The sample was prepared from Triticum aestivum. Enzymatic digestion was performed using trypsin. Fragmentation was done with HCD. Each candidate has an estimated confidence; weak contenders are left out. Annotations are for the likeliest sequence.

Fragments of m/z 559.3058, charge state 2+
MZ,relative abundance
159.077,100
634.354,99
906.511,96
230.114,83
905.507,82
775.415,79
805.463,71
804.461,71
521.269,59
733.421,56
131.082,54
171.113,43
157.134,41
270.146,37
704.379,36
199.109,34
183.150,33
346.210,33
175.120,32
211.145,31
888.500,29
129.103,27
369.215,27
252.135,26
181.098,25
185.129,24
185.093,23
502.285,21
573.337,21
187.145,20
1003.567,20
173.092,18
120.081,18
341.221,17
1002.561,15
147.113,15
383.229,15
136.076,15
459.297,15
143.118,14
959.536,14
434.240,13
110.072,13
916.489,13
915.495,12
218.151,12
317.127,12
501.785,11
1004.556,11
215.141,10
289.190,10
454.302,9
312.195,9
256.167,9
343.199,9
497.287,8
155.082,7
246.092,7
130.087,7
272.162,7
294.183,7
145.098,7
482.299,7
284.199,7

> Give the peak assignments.
y1-H2O = 129.103 | y1-NH3 = 130.087 | a2 = 131.082 | y1 = 147.113 | b2 = 159.077 | y2 = 218.151 | b3 = 230.114 | int(AAL) = 256.167 | y3-NH3 = 272.162 | y3 = 289.190 | int(AMN) = 317.127 | b4 = 343.199 | y4 = 346.210 | y5 = 459.297 | y6 = 573.337 | y7 = 704.379 | y8 = 775.415 | y9 = 888.500 | y10 = 959.536

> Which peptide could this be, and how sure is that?
SAALAMNIGAAK
Probability: 99%